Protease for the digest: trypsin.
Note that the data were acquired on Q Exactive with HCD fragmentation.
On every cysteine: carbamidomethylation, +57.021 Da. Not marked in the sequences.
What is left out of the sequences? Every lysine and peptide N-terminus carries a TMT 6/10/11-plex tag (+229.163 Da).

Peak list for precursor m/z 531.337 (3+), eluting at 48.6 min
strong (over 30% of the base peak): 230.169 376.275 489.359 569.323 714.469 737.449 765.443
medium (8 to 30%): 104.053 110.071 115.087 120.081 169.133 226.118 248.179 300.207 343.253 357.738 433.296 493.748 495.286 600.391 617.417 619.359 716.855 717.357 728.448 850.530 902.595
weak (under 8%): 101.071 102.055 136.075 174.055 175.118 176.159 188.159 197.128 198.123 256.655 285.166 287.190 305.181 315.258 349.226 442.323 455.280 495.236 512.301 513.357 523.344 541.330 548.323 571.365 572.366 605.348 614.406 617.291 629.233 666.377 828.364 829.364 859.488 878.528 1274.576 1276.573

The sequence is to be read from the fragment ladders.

A neutral mass of 1590.989 Da follows from the precursor at m/z 531.337 with charge 3+.

y ladder (C-terminus first), start = water + proton (19.018):
y1 376.275: +357.257 = K(+229.16)
y2 489.359: +113.084 = L/I
y3 617.417: +128.058 = Q
y4 714.469: +97.052 = P
Gap from the last y ion to MH+: 877.53 = residues not identified by this step

b series read N-terminus first; origin at a proton (1.007):
b1 287.190: +286.183 = G with the terminal +229.16
b3 455.280: +168.090 = tentatively A + P, order unknown
b4 512.301: +57.021 = G
b5 569.323: +57.022 = G
b6 666.377: +97.054 = P
b7 765.443: +99.066 = V
b8 878.528: +113.085 = L/I

That gives G(168.090 Da)GGPVLPQLK; these steps do not settle the rest. Each L may be isoleucine.

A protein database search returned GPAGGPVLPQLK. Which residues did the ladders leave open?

168.090 Da is PA, whose residues add up to 168.090.
Peptide mass: 1590.986 Da (calculated).

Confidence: 99%
Labelled peaks: imm(Q) = 101.071 | int. PV-CO = 169.133 | int. PV = 197.128 | int. PQ-CO = 198.123 | int. PQ = 226.118 | cleaved tag = 230.169 | b1 = 287.190 | y4-NH3 2+ = 349.226 | y4 2+ = 357.738 | y1 = 376.275 | b3 = 455.280 | y2 = 489.359 | b4 = 512.301 | a5 = 541.330 | b5 = 569.323 | y3-NH3 = 600.391 | y3 = 617.417 | b6 = 666.377 | y4 = 714.469 | a7 = 737.449 | b7 = 765.443 | a8 = 850.530 | b8 = 878.528